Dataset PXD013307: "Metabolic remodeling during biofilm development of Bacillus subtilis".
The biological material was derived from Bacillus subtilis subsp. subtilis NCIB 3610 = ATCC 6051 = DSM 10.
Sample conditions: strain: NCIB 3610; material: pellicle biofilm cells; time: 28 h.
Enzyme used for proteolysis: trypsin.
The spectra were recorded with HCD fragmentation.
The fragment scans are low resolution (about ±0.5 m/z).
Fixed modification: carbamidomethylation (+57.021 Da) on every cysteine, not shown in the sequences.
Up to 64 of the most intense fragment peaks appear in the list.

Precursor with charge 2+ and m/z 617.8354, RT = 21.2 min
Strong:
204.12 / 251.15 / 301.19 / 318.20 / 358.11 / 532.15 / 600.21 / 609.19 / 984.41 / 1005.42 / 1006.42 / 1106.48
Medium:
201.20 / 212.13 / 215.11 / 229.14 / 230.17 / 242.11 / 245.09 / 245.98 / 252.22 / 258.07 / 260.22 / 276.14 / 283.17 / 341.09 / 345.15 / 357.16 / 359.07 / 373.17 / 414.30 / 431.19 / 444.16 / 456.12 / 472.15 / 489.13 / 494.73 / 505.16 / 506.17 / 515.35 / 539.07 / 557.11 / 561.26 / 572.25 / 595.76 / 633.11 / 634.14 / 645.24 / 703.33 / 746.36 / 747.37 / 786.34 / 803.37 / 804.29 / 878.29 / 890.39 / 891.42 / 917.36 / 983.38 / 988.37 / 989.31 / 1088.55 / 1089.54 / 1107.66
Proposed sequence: KTDSGTITLNGK
Reliability: confident
Modified residues: none
Error: -0.2 ppm
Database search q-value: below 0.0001
From protein: Guanosine import ATP-binding protein NupO (nupO, O05253)
Position in protein: 308-319
Protein's organism: Bacillus subtilis
Precursor neutral mass: 1233.656 Da
Residues whose order the peaks leave open: none
Peak annotations:
- 204.12: y(2)
- 212.13: b(2)-H2O
- 230.17: b(2)
- 318.20: y(3)
- 345.15: b(3)
- 431.19: y(4)
- 472.15: b(5)-NH3
- 489.13: b(5)
- 532.15: y(5)
- 572.25: b(6)-H2O
- 609.19: parent-H2O^2+
- 645.24: y(6)
- 703.33: b(7)
- 746.36: y(7)
- 786.34: b(8)-H2O or y(8)-NH3
- 803.37: y(8)
- 804.29: b(8)
- 890.39: y(9)
- 891.42: y(9) 13C
- 917.36: b(9)
- 1005.42: y(10)
- 1088.55: b(11)
- 1106.48: y(11)
- 1107.66: y(11) 13C